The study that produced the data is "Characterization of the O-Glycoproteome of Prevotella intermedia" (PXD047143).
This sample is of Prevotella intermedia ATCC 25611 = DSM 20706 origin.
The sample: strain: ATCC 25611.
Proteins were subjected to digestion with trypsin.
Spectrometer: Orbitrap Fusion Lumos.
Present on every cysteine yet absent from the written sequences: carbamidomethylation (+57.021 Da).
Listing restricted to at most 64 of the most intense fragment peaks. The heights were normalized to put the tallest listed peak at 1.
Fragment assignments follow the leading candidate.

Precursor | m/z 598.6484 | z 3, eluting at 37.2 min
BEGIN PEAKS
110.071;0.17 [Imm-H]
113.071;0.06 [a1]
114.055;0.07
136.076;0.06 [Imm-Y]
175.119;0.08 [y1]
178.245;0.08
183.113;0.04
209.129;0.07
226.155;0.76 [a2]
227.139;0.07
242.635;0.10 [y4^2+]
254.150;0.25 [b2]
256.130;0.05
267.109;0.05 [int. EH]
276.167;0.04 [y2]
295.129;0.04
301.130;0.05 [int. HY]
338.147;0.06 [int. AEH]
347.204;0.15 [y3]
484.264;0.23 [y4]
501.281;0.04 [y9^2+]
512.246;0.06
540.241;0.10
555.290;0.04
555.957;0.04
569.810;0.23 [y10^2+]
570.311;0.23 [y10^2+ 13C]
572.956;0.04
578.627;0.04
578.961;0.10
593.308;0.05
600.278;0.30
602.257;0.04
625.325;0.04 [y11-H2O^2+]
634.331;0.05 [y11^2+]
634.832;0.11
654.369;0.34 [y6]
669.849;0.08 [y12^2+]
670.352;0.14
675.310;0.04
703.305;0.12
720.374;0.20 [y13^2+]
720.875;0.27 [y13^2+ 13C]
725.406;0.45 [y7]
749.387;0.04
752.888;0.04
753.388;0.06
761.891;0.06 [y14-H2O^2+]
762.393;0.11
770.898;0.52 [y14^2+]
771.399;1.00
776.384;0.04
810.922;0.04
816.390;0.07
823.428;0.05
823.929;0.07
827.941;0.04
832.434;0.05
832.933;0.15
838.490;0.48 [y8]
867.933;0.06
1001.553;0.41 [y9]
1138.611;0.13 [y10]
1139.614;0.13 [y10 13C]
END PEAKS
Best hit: [Delta:H(2)C(2)]-NITTAEHYLAGIHATR, 85%
Modified residues: an acetaldehyde adduct on the N-terminus | Precursor mass error: +0.7 ppm | Share of listed intensity explained: 62% | Backbone bonds with an ion: 13 of 15 | Observed mass: 1792.923 Da | Residues the ladder does not order: N1-I2, G11-I12